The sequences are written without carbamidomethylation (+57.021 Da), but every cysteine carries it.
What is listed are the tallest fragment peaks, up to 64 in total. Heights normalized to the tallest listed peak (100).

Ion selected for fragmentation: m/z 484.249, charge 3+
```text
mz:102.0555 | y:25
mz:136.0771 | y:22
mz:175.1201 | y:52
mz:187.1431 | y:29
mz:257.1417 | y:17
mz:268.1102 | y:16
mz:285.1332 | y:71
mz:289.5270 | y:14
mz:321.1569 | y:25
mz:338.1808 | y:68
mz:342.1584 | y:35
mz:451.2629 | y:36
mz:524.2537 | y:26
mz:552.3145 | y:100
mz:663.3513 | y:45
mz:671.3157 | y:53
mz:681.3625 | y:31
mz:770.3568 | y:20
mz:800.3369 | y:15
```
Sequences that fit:
- FHGLTDVETIYR (0.99)
Theoretical neutral mass: 1449.7252 Da; Intensity explained: 83%; Cleavages seen: 8 of 11; Protein match: Lysine--tRNA ligase (lysS, Q04LI2); Species: Streptococcus pneumoniae; Precursor neutral mass: 1449.725 Da
Fragment annotation: 175.1201 -> y1, 338.1808 -> y2, 451.2629 -> y3, 552.3145 -> y4, 681.3625 -> y5, 285.1332 -> b2, 342.1584 -> b3, 671.3157 -> b6, 321.1569 -> y2-17, 663.3513 -> y5-18, 257.1417 -> a2, 102.0555 -> imm E, 136.0771 -> imm Y

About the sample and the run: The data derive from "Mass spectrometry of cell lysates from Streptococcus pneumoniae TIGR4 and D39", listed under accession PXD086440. Organisms in this study: Streptococcus pneumoniae TIGR4 and Streptococcus pneumoniae D39. Cell lysates of Streptococcus pneumoniae strains TIGR4, a TIGR4 prp deletion mutant and D39 were fractionated by size-exclusion chromatography to identify an unknown protease. Protein bands from SDS-PAGE of the collected fractions were excised and identified by LC-MS/MS. The proteins were cleaved with trypsin. Instrument used: Q Exactive HF.